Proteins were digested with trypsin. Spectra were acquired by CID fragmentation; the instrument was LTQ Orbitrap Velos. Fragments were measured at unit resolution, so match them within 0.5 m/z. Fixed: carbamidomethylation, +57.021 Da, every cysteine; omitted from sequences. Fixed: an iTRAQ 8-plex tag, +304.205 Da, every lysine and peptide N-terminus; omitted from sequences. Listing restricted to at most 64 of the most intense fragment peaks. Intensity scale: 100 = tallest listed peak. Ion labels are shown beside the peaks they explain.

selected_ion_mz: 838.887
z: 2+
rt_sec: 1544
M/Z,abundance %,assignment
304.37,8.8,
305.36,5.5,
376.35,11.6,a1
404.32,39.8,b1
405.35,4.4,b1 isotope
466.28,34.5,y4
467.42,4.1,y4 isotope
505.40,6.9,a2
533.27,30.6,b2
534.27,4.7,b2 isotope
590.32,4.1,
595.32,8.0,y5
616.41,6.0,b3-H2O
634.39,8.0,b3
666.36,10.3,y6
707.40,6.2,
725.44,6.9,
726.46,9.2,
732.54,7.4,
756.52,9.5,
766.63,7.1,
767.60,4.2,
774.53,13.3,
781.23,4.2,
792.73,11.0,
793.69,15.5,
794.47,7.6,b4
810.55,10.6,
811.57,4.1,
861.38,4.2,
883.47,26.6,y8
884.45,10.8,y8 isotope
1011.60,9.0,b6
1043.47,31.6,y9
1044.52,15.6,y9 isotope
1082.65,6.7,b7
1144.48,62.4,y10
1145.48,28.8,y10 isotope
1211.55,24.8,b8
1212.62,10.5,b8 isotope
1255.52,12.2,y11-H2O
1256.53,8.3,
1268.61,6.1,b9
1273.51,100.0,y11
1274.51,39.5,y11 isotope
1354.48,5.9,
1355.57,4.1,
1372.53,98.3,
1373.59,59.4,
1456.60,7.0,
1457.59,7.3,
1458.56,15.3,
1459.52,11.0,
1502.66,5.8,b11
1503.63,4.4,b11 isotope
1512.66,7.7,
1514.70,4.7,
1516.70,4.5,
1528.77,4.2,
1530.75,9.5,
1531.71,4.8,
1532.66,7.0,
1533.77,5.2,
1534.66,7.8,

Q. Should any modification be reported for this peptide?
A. No, nothing to report.

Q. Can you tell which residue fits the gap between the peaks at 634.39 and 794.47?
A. The peaks are 160.08 apart, matching cysteine (C) with carbamidomethylation with residue mass 160.03.

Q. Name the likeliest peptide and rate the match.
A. VETCGCAEGYAR [99%]

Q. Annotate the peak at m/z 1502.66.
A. Assignment for m/z 1502.66: b11, i.e. the first 11 residues (VETCGCAEGYA), charge 1+.